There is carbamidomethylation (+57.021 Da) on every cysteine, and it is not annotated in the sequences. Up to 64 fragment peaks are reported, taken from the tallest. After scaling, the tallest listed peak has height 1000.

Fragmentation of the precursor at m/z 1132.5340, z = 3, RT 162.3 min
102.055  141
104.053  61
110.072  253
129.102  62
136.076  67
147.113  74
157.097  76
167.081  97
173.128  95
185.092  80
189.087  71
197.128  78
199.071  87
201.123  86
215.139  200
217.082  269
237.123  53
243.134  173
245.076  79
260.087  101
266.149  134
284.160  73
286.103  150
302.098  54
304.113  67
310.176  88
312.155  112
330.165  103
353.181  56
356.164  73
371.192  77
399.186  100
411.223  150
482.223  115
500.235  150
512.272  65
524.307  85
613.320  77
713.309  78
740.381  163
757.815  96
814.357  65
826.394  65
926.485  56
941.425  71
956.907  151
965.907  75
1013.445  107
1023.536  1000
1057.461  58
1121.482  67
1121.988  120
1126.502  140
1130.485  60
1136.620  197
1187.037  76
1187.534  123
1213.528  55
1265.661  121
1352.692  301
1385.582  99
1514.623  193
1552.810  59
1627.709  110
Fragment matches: y1 +K = 147.113; y2 +Y = 310.176; y3 +T = 411.223; y4 +I = 524.307; y6 +SE = 740.381; y8 +SV = 926.485; y9 +P = 1023.536; y9++ = 512.272; y10 +L = 1136.620; y11 +E = 1265.661; y12 +S = 1352.692; y14 +SI = 1552.810; b2 +EL = 243.134; b6 = 713.309; b7 +L = 826.394; b8 +D = 941.425; b11 +GGA = 1126.502; b12 +S = 1213.528; b14 +GD = 1385.582; b15 +E = 1514.623; b15++ = 757.815; b16 +I = 1627.709; b16++ = 814.357; b19++ +SES = 965.907; b22++ +ISE = 1130.485; b23++ +L = 1187.037; y1-H2O = 129.102; b3-H2O = 356.164; b19-H2O++ = 956.907; b20-H2O++ = 1013.445; b22-H2O++ = 1121.482; a1 = 102.055; a2 = 215.139; int PS-CO = 157.097; int PS-H2O = 167.081; int IS-CO = 173.128; int PS = 185.092; int SE-CO = 189.087; int SE-H2O = 199.071; int IS = 201.123; int SE = 217.082; int DE = 245.076; int SGD = 260.087; int PSV-H2O = 266.149; int PSV = 284.160; int SES-H2O = 286.103; int GDE = 302.098; int SES = 304.113; int EIS-H2O = 312.155; int EIS = 330.165; int PSVS = 371.192; int PSVSE = 500.235; int PSVSEI = 613.320; immonium M = 104.053; immonium H = 110.072; immonium Y = 136.076; b22-H2O++ isotope = 1121.988; b23++ isotope = 1187.534
Putative peptide: ELMAMHLDGGASGDEISESISELPSVSEITYK
Match confidence: 99%
Modifications: none
Elemental formula: C144H231N35O55S2
Measured neutral mass: 3394.580 Da

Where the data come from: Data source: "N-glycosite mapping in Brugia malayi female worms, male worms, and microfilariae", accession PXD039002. Sample origin: Brugia malayi. Sample details: material: whole worms; time: adult male; treatment: PNGase F deglycosylation in 18O water; extract: total tryptic peptides (no enrichment). The protease used was trypsin. For these measurements the instrument was Q Exactive.